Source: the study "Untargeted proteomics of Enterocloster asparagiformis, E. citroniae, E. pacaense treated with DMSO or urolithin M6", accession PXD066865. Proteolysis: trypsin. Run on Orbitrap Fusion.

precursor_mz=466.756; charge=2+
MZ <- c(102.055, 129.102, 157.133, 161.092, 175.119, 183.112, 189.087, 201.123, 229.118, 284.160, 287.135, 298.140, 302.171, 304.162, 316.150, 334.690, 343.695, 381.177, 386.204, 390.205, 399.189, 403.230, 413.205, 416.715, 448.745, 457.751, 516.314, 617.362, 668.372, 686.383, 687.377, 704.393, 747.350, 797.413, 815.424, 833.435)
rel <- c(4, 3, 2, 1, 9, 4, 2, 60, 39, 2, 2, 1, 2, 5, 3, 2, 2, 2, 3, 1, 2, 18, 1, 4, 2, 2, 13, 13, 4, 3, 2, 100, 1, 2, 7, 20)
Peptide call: VESTIVER (near certain, 99%)
Modified residues: none
Chemical formula: C39H69N11O15
Theoretical neutral mass: 931.4975 Da
Explained intensity: 91%
Cleavages seen: 7 of 7
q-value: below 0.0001
Source protein: DUF3798 domain-containing protein (WMQ36_17740, A0ABV1D8V6)
Location: 320-327
Precursor neutral mass: 931.497 Da
Fragment assignments: 102.055 immonium E, 161.092 internal-ST-CO, 175.119 y1, 189.087 internal-ST, 201.123 a2, 229.118 b2, 284.160 internal-STI-H2O, 287.135 y2-NH3, 298.140 b3-H2O, 302.171 internal-STI, 304.162 y2, 316.150 b3, 343.695 y6-H2O++, 386.204 y3-NH3, 399.189 b4-H2O, 403.230 y3, 457.751 prec-H2O++, 516.314 y4, 617.362 y5, 686.383 y6-H2O, 704.393 y6, 815.424 y7-H2O, 833.435 y7